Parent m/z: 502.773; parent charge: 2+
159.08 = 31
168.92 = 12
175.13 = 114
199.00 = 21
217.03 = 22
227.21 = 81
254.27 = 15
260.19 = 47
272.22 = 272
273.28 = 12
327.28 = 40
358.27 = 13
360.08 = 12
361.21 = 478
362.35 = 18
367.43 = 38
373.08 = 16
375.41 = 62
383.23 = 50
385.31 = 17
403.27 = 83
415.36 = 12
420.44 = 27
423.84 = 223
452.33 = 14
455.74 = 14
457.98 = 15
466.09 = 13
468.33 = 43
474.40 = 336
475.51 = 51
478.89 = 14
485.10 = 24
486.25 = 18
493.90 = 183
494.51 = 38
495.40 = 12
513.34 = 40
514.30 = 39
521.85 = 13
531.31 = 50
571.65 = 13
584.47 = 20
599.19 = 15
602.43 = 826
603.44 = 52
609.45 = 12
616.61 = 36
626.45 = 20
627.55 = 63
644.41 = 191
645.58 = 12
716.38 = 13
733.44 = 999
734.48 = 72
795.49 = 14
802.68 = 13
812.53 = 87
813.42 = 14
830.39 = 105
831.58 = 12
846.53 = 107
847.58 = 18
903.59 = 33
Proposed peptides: {"TGLMQIWR": 0.50, "TGLMQLWR": 0.50}
Neutral mass: 1003.531 Da
Fragment assignments under the best match: y1 (175.13), b3 (272.22), y2 (361.21), y2 M+1 (362.35), y5 2+ (367.43), b4 (403.27), y6 2+ (423.84), y3 (474.40), y3 M+1 (475.51), precursor-H2O 2+ (493.90), b5-H2O (513.34), b5 (531.31), y4-H2O (584.47), y4 (602.43), y4 M+1 (603.44), b6 (644.41), b6 M+1 (645.58), y5 (733.44), y5 M+1 (734.48), b7-H2O (812.53), b7 (830.39), b7 M+1 (831.58), y6 (846.53), y6 M+1 (847.58), y7 (903.59)

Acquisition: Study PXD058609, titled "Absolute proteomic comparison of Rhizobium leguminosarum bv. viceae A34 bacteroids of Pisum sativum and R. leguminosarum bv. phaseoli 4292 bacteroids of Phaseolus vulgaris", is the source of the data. Digestion of the proteins employed trypsin. Instrument: LTQ Orbitrap (fragmentation by CID). Fragment tolerance: 0.5 m/z.